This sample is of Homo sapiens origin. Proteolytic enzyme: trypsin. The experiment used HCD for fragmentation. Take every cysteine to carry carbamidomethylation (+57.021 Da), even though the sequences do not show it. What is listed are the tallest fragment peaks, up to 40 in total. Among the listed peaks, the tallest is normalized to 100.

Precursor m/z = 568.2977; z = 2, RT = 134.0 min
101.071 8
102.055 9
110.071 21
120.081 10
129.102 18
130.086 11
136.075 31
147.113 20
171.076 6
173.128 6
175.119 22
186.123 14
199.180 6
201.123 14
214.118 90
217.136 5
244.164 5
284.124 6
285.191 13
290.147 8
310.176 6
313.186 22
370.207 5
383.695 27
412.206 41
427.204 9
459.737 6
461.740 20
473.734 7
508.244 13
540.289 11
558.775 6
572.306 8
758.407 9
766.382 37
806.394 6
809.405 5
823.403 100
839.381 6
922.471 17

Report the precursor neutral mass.
Using (m/z − 1.00728) × 2, the mass is 1134.581 Da.

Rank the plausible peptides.
[Carbamyl]-GLVGPELHDR (prob. 0.99)

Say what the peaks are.
  102.06 immonium E
  110.07 immonium H
  175.12 y1+
  186.12 a2+
  214.12 b2+
  284.12 internal-GPE
  285.19 a3+
  290.15 y2+
  313.19 b3+
  370.21 b4+
  383.70 y6++
  412.21 y7++
  427.20 y3+
  461.74 y8++
  540.29 y4+
  766.38 y6+
  823.40 y7+
  922.47 y8+

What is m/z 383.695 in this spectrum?
m/z 383.695 = y6++; the last 6 residues (PELHDR), charge 2+.